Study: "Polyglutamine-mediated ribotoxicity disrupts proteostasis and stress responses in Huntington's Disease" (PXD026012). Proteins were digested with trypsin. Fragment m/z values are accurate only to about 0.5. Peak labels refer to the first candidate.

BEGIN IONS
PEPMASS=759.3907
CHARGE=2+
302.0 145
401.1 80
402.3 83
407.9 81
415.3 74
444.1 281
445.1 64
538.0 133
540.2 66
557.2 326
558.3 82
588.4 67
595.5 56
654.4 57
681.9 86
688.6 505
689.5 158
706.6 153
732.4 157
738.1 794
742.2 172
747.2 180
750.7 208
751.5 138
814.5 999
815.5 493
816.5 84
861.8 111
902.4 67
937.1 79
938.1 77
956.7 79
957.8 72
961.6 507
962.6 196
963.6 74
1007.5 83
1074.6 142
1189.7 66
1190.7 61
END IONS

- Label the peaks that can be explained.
  y3 +KVR 402.3 | y5 +AD 588.4 | y7 +PE 814.5 | y7++ 407.9 | y8 +F 961.6 | y9 +L 1074.6 | y9++ 538.0 | y10 +D 1189.7 | y10++ 595.5 | y11++ +W 688.6 | b3 +[+43.0058]-VWD 444.1 | b4 +L 557.2 | b4-NH3 540.2 | a7 902.4 | b3 iso1 445.1 | b4 iso1 558.3 | y7 iso1 815.5 | y8 iso1 962.6 | y10 iso1 1190.7

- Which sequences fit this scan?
  [+43.0058]-VWDLFPEADKVR (probable, 85%); none of these (outside chance, 15%)

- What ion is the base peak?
  mz=814.5; ion=y7; description=the last 7 residues (PEADKVR), charge 1+

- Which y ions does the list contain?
  y3, y5, y7, y8, y9, y10 and y11.

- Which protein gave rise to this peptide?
  Eukaryotic translation initiation factor 3 subunit C-like protein (EIF3CL, B5ME19, Homo sapiens), residues 766 to 777; it is shared, with other genes numbering 2.